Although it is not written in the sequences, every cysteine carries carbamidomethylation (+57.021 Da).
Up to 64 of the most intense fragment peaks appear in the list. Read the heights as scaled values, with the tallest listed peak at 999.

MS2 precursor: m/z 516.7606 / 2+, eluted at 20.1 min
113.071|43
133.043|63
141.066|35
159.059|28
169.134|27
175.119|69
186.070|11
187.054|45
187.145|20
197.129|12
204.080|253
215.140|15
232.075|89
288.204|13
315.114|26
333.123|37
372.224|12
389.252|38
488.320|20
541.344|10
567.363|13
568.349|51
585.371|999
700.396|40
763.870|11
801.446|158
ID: CATDPVTLR - 99%
Mods: only the fixed ones
Formula: C42H73N13O15S
Theoretical neutral mass: 1031.5070 Da
Intensity explained: 91%
Bond coverage: 7 of 8
Organism: Acanthamoeba castellanii
Residues whose order the peaks leave open: C1-A2
Peak identities:
ion	m/z
a1	133.043
internal PV-CO	169.134
y1	175.119
internal TL-CO	187.145
internal PV	197.129
a2	204.080
internal TL	215.140
b2	232.075
y2	288.204
b3-H2O	315.114
b3	333.123
y3-NH3	372.224
y3	389.252
y4	488.320
y5-H2O	567.363
y5-NH3	568.349
y5	585.371
y6	700.396
y7	801.446

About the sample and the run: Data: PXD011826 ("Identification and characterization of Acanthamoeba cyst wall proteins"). This sample is of Acanthamoeba castellanii str. Neff origin. Sample conditions: strain: Neff; material: purified mature cyst walls. Cleaved with trypsin.